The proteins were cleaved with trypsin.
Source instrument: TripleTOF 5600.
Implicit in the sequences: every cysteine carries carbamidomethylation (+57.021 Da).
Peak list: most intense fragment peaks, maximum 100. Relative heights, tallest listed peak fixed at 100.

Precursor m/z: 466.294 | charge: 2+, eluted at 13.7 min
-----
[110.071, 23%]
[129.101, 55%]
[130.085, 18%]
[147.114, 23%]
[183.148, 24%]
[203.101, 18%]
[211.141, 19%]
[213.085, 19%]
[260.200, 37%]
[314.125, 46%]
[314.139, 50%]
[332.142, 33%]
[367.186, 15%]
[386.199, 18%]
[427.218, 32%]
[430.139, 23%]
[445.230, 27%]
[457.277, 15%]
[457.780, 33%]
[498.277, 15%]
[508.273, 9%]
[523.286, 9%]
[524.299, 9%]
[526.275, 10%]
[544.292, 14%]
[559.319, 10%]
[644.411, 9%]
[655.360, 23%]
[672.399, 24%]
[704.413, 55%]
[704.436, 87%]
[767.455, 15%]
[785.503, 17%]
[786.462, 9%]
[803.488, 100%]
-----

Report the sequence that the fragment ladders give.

Precursor m/z = 466.294, charge = 2+, neutral mass = 930.573 Da.

y series, read from the C-terminus, beginning at water plus a proton (19.018):
y1 147.114: +128.096 = K
y2 260.200: +113.086 = L/I
y 704.413: +444.213 = unidentified residues
y 803.488: +99.075 = V
Subtracting the last y ion from MH+: 128.09 = K

b series, N-terminal residue first, counted from a proton (1.007):
b 559.319: +558.312 = unidentified residues
b 672.399: +113.080 = L/I
b 785.503: +113.104 = L/I
End of the b ladder to MH+ - H2O: 128.07 = K

Between the cleavages of b 559.319 and y 704.413, by the precursor mass: 331.14 = unidentified residues

Reading, N- to C-terminus: KV[331.14 Da]LLK (unresolved stretches are given as masses). L is written for L/I.

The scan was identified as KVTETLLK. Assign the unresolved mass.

TET weighs 331.138, for the gap of 331.14.
Whole peptide: calculated 930.575 Da, measured 930.573.

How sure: 99%
Identified fragments: {"147.11": "y1", "260.20": "y2", "704.41": "y6", "803.49": "y7", "559.32": "b5", "672.40": "b6", "785.50": "b7", "129.10": "y1-H2O", "130.09": "y1-NH3", "786.46": "y7-NH3", "211.14": "b2-NH3", "655.36": "b6-NH3", "767.46": "b7-H2O", "644.41": "a6", "457.28": "prec-H2O++", "457.78": "prec-NH3++", "314.14": "internal TET-H2O", "332.14": "internal TET", "445.23": "internal TETL"}